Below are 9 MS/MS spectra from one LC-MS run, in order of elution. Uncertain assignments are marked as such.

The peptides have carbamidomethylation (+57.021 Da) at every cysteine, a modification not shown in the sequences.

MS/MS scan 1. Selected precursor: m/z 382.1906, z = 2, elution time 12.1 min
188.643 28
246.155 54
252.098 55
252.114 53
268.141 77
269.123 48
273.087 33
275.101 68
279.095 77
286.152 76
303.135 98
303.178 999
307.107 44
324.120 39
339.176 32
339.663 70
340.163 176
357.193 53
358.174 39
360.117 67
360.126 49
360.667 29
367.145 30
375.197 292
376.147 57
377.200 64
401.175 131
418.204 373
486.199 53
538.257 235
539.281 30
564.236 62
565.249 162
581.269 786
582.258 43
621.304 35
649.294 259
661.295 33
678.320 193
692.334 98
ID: AAT(-h2o)YEAR (0.90)
Error: +0.8 ppm
Bond coverage: 4 of 6
Protein match: Putative phosphoribosylaminoimidazole-succinocarboxamide synthase 2 (purC2, Q9A3G2)
Measured neutral mass: 762.367 Da
What each peak is:
246.155 y2
375.197 y3
538.257 y4
692.334 y6
358.174 y3-17

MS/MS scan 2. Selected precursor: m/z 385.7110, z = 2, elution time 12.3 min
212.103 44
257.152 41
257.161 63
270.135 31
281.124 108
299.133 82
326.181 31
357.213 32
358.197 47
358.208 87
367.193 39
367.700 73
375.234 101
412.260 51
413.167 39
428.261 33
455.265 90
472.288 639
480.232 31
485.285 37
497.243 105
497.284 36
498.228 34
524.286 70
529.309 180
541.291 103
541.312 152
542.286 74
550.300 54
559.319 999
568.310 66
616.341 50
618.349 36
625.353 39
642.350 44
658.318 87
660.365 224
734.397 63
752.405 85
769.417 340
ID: QT(-h2o)SPTVR (0.65) / QTS(-h2o)PTVR (0.05)
The site of the modification is ambiguous.
Measured neutral mass: 769.407 Da
What each peak is (best match):
375.234 y3
472.288 y4
559.319 y5
642.350 y6
212.103 b2
299.133 b3
497.243 b5
257.161 y2-17
358.208 y3-17
455.265 y4-17
541.312 y5-18
542.286 y5-17
281.124 b3-18

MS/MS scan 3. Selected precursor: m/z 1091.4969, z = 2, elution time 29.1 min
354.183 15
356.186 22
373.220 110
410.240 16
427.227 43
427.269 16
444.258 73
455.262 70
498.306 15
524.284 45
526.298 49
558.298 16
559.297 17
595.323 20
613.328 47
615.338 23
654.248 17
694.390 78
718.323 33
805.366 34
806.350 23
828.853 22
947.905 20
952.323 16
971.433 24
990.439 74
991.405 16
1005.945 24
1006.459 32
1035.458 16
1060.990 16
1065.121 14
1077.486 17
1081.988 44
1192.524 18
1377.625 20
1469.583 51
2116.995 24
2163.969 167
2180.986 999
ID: AVAGGVASVMM(ox)NSGQSCNAPTR at M+1 (0.85)
Bond coverage: 13 of 21
Protein match: Aldehyde dehydrogenase (CCNA_00424, A0A0H3C6U9)
Measured neutral mass: 2180.979 Da (M+1 peak)
What each peak is:
373.220 y3
444.258 y4
558.298 y5
718.323 y6
805.366 y7
990.439 y9
1077.486 y10
1469.583 y13
1005.945 y20^2
356.186 b5
455.262 b6
526.298 b7
613.328 b8
427.227 y4-17
595.323 b8-18
694.390 b9-18
427.269 a6
498.306 a7
1081.988 parent-18^2
2180.986 parent
559.297 y5 isotope

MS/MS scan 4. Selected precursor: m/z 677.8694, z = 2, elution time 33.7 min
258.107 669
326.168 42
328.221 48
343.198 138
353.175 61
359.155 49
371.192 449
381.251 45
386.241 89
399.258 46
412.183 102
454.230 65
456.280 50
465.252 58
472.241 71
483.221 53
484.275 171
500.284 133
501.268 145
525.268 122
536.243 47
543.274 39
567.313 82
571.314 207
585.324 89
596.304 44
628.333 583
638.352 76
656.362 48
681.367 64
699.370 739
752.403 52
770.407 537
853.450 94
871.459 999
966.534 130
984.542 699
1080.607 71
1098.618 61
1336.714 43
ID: DAAILTAAGANS(-h2o)GLK (0.85)
Error: -0.7 ppm
Bond coverage: 9 of 14
Protein match: OmpW family outer membrane cation channel (ompW, A0A0H3C811)
Measured neutral mass: 1353.724 Da
What each peak is:
386.241 y4
500.284 y5
571.314 y6
628.333 y7
699.370 y8
770.407 y9
871.459 y10
984.542 y11
258.107 b3
371.192 b4
484.275 b5
585.324 b6
656.362 b7
681.367 y8-18
752.403 y9-18
853.450 y10-18
966.534 y11-18
1080.607 y12-17
567.313 b6-18
638.352 b7-18
343.198 a4
456.280 a5
328.221 int ILT
399.258 int AILT

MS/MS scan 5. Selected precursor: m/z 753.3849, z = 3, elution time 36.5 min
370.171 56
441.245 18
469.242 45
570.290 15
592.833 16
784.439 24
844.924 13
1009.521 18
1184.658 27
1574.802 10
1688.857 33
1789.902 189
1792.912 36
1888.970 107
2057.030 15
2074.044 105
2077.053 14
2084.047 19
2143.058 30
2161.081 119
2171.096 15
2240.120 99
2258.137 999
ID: PSGQVTNNFEIMRPGVGLADR (0.90)
Error: +2.4 ppm
Bond coverage: 9 of 20
Protein match: Alkyl hydroperoxide reductase C (CCNA_03012, A0A0H3CDP2)
Measured neutral mass: 2257.133 Da
What each peak is:
784.439 y8
1184.658 y11
592.833 y11^2
1574.802 y14
1688.857 y15
844.924 y15^2
1789.902 y16
1888.970 y17
2074.044 y19
2161.081 y20
370.171 b4
469.242 b5
570.290 b6
2084.047 b20
2057.030 y19-17
2143.058 y20-18
441.245 a5
2258.137 parent

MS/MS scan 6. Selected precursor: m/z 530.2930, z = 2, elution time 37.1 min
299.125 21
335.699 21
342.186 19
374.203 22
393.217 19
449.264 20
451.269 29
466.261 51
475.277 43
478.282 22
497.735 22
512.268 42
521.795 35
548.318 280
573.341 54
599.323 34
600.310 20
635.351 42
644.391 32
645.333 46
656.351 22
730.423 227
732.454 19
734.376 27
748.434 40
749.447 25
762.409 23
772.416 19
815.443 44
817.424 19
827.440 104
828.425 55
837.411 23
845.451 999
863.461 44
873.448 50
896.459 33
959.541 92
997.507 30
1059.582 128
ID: TID(-h2o)LSPLYR (0.55) / TIDLS(-h2o)PLYR (0.35)
The site of the modification is ambiguous.
Protein match: Small heat shock protein (CCNA_02341, A0A0H3CAF1)
Measured neutral mass: 1058.571 Da
What each peak is (best match):
451.269 y3
548.318 y4
635.351 y5
748.434 y6
845.451 y7
512.268 b5
730.423 y6-18
827.440 y7-18
828.425 y7-17
1059.582 parent

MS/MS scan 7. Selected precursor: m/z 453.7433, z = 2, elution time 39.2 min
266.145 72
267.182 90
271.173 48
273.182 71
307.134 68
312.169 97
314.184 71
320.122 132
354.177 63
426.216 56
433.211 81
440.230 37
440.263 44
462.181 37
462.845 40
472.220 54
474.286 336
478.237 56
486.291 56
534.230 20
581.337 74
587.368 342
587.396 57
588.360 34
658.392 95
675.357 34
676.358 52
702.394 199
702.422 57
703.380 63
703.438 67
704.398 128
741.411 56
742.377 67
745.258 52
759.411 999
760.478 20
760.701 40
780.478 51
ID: FGDIWLR (0.95)
Error: -4.3 ppm
Bond coverage: 4 of 6
Protein match: Porphyromonas-type peptidyl-arginine deiminase (CCNA_00211, A0A0H3C5E1)
Measured neutral mass: 905.472 Da
What each peak is:
474.286 y3
587.368 y4
702.394 y5
759.411 y6
320.122 b3
433.211 b4
271.173 y2-17
741.411 y6-18
742.377 y6-17
472.220 int GDIW

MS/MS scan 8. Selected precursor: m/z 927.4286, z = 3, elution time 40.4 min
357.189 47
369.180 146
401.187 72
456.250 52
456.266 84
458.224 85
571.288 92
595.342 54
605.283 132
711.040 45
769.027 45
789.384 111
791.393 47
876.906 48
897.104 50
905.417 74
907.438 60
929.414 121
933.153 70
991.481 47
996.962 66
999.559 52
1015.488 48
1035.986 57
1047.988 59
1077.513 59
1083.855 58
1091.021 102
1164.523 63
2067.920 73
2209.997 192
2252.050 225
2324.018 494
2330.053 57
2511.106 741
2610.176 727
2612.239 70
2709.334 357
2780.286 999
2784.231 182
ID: AVVWDN(deam)DGLGASYRDEEIPADLMDK (0.85)
Error: -0.3 ppm
Bond coverage: 8 of 24
Protein match: Elongation factor G (fusA, B8H414)
Measured neutral mass: 2779.264 Da
What each peak is:
789.384 y7
876.906 y15^2
905.417 y16^2
1047.988 y19^2
2209.997 y20
2511.106 y22
2610.176 y23
456.266 b4
571.288 b5
2780.286 parent

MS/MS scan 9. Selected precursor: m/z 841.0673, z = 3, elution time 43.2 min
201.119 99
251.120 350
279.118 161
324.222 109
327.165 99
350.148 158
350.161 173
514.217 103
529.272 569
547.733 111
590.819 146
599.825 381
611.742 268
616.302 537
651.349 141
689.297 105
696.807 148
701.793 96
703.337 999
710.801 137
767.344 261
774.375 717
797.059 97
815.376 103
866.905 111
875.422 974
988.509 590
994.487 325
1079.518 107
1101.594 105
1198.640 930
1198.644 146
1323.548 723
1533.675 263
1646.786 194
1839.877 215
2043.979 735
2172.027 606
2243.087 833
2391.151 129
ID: MFAQGFNEFQTPILTASSPEGAR and a sodium ion in place of a proton (+21.982 Da), position not fixed by the fragments (0.90)
Protein match: Aspartate--tRNA(Asp/Asn) ligase (aspS, Q9A734)
Measured neutral mass: 2520.180 Da
What each peak is:
529.272 y5
616.302 y6
703.337 y7
774.375 y8
875.422 y9
988.509 y10
1101.594 y11
1198.644 y12
599.825 y12^2
1839.877 y17
2043.979 y19
2172.027 y20
2243.087 y21
279.118 b2
350.148 b3
1323.548 b11
1533.675 b13
1646.786 b14
590.819 y12-18^2
251.120 a2
327.165 int QTP

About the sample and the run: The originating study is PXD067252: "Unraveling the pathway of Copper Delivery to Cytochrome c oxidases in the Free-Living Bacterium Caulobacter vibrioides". Organism of origin: Caulobacter vibrioides NA1000. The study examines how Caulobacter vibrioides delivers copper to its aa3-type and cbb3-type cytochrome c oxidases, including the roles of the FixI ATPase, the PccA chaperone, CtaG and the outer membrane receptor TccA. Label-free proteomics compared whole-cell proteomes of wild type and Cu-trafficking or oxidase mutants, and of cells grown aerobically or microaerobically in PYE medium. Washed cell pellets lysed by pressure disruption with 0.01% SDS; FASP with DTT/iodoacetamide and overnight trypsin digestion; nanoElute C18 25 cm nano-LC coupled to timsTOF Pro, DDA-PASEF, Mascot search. Sample details: strain: NA1000; material: whole cells. The protease here was trypsin. Measured on timsTOF Pro.